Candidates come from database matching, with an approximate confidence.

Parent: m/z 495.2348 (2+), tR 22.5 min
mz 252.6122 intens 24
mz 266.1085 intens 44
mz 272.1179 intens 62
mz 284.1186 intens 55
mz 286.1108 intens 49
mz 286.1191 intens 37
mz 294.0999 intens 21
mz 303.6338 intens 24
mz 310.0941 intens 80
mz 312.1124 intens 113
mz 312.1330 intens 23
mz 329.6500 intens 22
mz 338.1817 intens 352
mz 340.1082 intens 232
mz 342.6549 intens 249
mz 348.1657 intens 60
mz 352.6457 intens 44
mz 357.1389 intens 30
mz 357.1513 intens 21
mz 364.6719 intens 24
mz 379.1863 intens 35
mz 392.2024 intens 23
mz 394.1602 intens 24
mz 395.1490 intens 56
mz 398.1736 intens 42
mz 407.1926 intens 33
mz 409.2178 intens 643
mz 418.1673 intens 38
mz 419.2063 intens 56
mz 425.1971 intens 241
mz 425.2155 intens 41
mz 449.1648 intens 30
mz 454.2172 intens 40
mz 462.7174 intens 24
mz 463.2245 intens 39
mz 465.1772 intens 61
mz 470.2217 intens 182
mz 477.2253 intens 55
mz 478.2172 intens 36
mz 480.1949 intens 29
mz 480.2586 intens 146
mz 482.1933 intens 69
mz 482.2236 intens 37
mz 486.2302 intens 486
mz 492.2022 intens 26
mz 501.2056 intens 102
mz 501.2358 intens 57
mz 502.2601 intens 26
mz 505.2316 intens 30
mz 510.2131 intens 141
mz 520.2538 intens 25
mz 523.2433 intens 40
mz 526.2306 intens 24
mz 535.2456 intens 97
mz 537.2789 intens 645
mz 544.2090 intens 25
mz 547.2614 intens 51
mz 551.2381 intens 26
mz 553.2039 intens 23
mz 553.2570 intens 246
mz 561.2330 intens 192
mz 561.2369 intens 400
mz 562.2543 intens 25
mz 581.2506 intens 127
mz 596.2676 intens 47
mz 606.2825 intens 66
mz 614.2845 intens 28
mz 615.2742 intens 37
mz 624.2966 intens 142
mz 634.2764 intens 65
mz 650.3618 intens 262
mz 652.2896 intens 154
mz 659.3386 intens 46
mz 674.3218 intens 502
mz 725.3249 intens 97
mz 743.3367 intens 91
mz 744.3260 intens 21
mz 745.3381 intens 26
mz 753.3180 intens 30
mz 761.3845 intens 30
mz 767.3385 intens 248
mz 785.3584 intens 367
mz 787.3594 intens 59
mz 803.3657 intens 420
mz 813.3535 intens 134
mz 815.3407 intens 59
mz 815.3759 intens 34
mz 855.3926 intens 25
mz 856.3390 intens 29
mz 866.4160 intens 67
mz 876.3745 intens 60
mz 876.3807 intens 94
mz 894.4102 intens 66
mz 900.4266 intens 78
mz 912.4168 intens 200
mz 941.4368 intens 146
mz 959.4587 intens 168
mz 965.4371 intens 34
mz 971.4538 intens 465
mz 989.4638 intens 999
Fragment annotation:
m/z 312.1124: a3
m/z 338.1817: y2
m/z 340.1082: b3
m/z 395.1490: int(E(al)IGA)
m/z 409.2178: y3
m/z 463.2245: y4-NH3
m/z 480.2586: y4
m/z 486.2302: p-H2O^2+
m/z 492.2022: b5-H2O
m/z 510.2131: b5
m/z 520.2538: y5-NH3
m/z 537.2789: y5
m/z 553.2570: a6
m/z 581.2506: b6
m/z 624.2966: a7
m/z 634.2764: b7-H2O
m/z 650.3618: y6
m/z 652.2896: b7
m/z 785.3584: y7-H2O
m/z 787.3594: a8
m/z 803.3657: y7
m/z 815.3407: b8
m/z 989.4638: p
Suggested sequence: SVEIGAAYR with an aluminium ion in place of three protons (+23.958 Da); the site is not settled
ID confidence: fairly confident, 90%
Close rivals: none
Protein match: TonB-dependent outer membrane receptor ChvT (chvT, A0A0H3CCA6)
Position in protein: 712-720

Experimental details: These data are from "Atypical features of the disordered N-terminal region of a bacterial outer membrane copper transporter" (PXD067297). Sample species: Caulobacter vibrioides NA1000. Recorded for this sample: strain: NA1000; medium: PYE. Proteolysis: trypsin. Acquisition instrument: timsTOF Pro.